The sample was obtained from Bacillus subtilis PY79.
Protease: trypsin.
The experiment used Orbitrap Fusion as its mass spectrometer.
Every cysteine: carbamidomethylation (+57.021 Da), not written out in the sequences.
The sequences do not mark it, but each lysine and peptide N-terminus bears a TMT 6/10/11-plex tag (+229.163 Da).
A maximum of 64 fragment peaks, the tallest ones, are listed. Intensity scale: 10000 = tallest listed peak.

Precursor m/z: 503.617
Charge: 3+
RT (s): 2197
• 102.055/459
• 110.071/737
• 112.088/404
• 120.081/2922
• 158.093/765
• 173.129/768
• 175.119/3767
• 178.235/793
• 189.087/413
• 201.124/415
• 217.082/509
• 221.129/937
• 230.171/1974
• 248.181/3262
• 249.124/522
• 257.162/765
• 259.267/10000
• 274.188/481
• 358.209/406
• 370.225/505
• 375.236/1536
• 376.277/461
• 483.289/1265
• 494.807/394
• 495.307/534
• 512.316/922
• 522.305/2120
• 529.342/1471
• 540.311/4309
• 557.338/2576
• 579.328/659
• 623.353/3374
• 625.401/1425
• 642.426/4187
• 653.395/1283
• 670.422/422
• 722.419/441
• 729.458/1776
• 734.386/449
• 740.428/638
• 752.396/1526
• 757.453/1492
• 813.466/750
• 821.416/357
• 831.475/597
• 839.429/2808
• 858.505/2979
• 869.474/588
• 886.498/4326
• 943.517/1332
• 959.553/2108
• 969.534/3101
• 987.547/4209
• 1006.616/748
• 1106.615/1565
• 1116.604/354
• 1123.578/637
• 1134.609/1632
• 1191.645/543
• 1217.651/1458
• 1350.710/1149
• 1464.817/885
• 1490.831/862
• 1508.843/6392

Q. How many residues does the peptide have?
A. 12 residues long.

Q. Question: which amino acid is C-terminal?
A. That is arginine (R).

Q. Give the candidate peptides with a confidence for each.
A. RGGGISETFTVR (0.99)

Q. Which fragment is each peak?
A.
175.12 y1 +R
274.19 y2 +V
375.24 y3 +T
522.31 y4 +F
623.35 y5 +T
752.40 y6 +E
839.43 y7 +S
1123.58 y11
557.34 b4
670.42 b5 +I
757.45 b6 +S
886.50 b7 +E
987.55 b8 +T
1134.61 b9 +F
158.09 y1-NH3
257.16 y2-NH3
358.21 y3-NH3
734.39 y6-H2O
821.42 y7-H2O
483.29 b3-NH3
540.31 b4-NH3
653.40 b5-NH3
740.43 b6-NH3
370.23 b6-H2O++
869.47 b7-NH3
969.53 b8-H2O
1116.60 b9-H2O
1217.65 b10-H2O
529.34 a4
642.43 a5
729.46 a6
858.51 a7
959.55 a8
1106.62 a9
1508.84 parent
173.13 internal-IS-CO
189.09 internal-SE-CO
201.12 internal-IS
217.08 internal-SE
221.13 internal-TF-CO
249.12 internal-TF
102.06 imm(E)
112.09 imm(R-NH3)
120.08 imm(F)
230.17 intact tag

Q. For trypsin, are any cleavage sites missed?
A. Missed cleavage count: 1; located after R1.

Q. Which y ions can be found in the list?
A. y1, y2, y3, y4, y5, y6, y7 and y11.